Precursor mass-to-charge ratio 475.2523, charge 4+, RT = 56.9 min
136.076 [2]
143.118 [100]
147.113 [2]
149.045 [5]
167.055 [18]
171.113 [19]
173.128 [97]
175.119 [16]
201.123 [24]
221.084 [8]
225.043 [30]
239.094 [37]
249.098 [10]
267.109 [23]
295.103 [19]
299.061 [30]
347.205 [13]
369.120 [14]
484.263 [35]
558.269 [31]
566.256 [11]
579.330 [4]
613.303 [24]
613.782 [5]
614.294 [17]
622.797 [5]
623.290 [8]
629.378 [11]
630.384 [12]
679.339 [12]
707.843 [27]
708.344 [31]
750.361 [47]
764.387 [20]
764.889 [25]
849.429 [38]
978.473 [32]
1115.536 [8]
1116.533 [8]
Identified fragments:
143.118  a2
171.113  b2
173.128  internal IS-CO
175.119  y1
201.123  internal IS
249.098  internal EH-H2O
267.109  internal EH
347.205  y3
484.263  y4
558.269  y9(2+)
613.303  y5
613.782  y10-H2O(2+)
622.797  y10(2+)
679.339  y11(2+)
707.843  y12(2+)
708.344  y12(2+) isotope
750.361  y6
764.387  y13(2+)
764.889  y13(2+) isotope
849.429  y7
978.473  y8
1115.536  y9
1116.533  y9 isotope
Possible sequences:
1. GISILGLEHEVHEHATR - near certain, 99%
PTMs: none; Molecular formula: C82H132N26O26; Mass error: -0.3 ppm; Share of listed intensity explained: 74%; Observed mass: 1896.980 Da; Residues the ladder does not order: G1-I2, S3-I4, A15-T16

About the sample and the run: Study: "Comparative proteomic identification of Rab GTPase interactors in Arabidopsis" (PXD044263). The biological material was derived from Arabidopsis thaliana. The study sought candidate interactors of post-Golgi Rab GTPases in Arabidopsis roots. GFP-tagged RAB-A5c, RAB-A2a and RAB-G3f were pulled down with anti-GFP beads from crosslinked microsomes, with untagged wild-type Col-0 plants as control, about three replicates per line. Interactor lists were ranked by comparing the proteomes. Conditions of this sample: strain: Col-0; material: roots; treatment: naphthyl acetic acid; dose: 5 µM; time: 3 days after treatment (17 days growth); medium: 0.3x Murashige and Skoog, 1% sucrose, liquid; extract: anti-GFP co-immunoprecipitation of crosslinked microsomes. Protease used: trypsin. The instrument used was Q Exactive.